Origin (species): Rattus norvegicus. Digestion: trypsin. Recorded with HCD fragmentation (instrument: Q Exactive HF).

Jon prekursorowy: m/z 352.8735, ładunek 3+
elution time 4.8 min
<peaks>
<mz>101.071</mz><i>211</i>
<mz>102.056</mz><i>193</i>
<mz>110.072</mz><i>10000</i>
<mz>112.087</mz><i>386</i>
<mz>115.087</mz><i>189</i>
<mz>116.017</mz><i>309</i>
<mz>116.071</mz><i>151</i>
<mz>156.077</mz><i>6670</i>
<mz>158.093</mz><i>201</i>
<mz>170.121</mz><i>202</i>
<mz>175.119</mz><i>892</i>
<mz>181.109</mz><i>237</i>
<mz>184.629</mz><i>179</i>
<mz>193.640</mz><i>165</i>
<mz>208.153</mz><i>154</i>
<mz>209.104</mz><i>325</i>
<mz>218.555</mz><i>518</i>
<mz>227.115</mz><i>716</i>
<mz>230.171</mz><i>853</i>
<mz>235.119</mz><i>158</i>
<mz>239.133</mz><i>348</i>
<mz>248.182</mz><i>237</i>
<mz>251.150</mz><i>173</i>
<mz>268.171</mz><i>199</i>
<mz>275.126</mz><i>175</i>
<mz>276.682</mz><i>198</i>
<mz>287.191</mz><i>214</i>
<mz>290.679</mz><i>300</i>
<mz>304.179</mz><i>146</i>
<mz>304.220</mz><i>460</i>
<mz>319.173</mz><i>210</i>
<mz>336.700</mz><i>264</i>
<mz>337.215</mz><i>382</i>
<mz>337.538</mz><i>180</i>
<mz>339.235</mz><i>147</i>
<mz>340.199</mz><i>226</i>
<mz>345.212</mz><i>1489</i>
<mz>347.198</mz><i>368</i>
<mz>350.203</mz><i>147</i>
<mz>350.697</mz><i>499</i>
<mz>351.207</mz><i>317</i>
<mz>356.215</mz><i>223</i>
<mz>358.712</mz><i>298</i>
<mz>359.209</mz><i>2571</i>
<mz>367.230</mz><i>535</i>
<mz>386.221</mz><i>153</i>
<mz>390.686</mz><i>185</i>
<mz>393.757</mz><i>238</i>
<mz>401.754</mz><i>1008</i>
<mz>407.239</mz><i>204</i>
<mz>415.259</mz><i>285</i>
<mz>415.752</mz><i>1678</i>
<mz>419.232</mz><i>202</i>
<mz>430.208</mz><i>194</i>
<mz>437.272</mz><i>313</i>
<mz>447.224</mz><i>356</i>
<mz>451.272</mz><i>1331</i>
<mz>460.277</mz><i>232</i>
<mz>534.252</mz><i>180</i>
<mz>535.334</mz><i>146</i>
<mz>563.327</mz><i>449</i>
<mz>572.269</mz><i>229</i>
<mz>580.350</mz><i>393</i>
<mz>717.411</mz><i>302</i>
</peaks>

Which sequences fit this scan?
[TMT6plex]-RGHHLAH
Probability: 95%

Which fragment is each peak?
110.072 [imm H]; 112.087 [imm R-NH3]; 156.077 [y1]; 193.640 [b1^2+]; 209.104 [y2-H2O]; 227.115 [y2]; 230.171 [intact tag]; 239.133 [y4^2+]; 251.150 [int(HL)]; 275.126 [int(HH)]; 290.679 [b3^2+]; 340.199 [y3]; 347.198 [p-NH3^3+]; 350.203 [b4-H2O^2+]; 350.697 [b4-NH3^2+]; 359.209 [b4^2+]; 407.239 [b5-NH3^2+]; 415.752 [b5^2+]; 451.272 [b6^2+]; 563.327 [b3-NH3]; 580.350 [b3]; 717.411 [b4]

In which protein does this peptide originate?
Secretogranin-1 (Chgb, O35314), residues 323 to 329.

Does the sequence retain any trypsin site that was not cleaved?
Missed cleavages: 1; C-terminal to R1.

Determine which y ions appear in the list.
y1, y2, y3 and y4.

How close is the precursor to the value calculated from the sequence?
The computed m/z is 352.8719; the error is therefore +4.4 ppm.